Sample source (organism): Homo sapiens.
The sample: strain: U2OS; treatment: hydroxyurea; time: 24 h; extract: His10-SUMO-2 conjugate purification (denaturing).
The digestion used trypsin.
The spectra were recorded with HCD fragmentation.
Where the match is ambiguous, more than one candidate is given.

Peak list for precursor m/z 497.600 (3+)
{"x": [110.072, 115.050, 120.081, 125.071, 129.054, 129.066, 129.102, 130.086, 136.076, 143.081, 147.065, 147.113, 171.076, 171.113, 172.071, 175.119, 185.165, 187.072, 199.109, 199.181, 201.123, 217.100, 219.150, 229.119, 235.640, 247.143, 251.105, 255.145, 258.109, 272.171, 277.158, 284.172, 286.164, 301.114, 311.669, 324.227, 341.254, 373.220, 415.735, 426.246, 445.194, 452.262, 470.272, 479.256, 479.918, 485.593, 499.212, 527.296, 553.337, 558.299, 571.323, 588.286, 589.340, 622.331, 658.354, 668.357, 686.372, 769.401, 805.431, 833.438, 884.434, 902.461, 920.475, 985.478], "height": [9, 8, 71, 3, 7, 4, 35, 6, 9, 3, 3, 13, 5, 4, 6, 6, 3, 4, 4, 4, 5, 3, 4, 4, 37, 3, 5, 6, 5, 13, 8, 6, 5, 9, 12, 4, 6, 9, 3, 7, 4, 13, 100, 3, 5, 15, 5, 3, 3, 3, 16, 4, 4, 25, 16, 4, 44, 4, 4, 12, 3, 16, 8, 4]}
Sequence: KLVETDFSTPTPR, 99%
Explained intensity: 62%
Bond coverage: 8 of 12
Annotated peaks:
m/z 120.081: F immonium
m/z 171.113: internal TP-CO
m/z 175.119: y(1)
m/z 199.109: internal TP
m/z 201.123: internal VE-CO
m/z 229.119: internal VE
m/z 235.640: y(4)^2
m/z 255.145: y(2)-NH3
m/z 272.171: y(2)
m/z 277.158: y(5)-H2O^2
m/z 286.164: y(5)^2
m/z 324.227: b(3)-NH3
m/z 341.254: b(3)
m/z 373.220: y(3)
m/z 445.194: internal VETD
m/z 452.262: y(4)-H2O
m/z 470.272: y(4)
m/z 553.337: b(5)-H2O
m/z 571.323: y(5)
m/z 658.354: y(6)
m/z 668.357: b(6)-H2O
m/z 686.372: b(6)
m/z 833.438: b(7)
m/z 902.461: b(8)-H2O
m/z 920.475: b(8)